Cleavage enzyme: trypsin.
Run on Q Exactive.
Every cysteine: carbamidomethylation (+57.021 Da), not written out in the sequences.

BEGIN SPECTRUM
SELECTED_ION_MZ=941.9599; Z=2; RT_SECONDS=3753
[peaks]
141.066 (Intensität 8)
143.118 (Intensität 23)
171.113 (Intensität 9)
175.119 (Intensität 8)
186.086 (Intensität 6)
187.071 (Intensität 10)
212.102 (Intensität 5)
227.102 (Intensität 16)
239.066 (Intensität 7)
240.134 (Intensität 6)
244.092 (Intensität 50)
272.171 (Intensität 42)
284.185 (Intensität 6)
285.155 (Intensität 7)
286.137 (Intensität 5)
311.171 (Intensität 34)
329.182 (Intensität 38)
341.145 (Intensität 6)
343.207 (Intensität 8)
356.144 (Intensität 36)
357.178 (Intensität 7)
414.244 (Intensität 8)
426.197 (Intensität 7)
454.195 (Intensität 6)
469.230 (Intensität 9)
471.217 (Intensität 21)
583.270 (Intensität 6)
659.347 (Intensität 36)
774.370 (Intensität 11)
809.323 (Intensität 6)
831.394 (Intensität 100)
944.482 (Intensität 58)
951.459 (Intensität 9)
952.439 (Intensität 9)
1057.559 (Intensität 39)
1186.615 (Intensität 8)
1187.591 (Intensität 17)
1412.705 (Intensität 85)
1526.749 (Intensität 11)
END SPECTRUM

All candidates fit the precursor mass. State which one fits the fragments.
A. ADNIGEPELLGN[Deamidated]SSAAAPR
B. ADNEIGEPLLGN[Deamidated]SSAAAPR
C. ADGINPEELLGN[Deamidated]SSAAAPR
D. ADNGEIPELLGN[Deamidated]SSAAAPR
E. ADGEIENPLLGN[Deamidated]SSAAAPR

C, which is ADGINPEELLGN[Deamidated]SSAAAPR. Counting the matched b and y ions gives 13 for A, 10 for B, 16 for C, 11 for D and 11 for E.

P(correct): 99%
Fragment assignments:
- 143.12: internal-GI-CO
- 171.11: internal-GI
- 175.12: y1
- 187.07: b2
- 212.10: internal-NP
- 227.10: internal-PE
- 240.13: internal-AAP
- 244.09: b3
- 272.17: y2
- 285.16: internal-GIN
- 286.14: internal-DGI
- 311.17: internal-AAAP
- 329.18: a4
- 341.15: internal-NPE
- 343.21: y3
- 356.14: internal-PEE
- 357.18: b4
- 414.24: y4
- 454.20: b5-NH3
- 469.23: internal-PEEL
- 471.22: b5
- 659.35: y7
- 774.37: y8
- 809.32: b8-NH3
- 831.39: y9
- 944.48: y10
- 1057.56: y11
- 1186.62: y12
- 1412.71: y14
- 1526.75: y15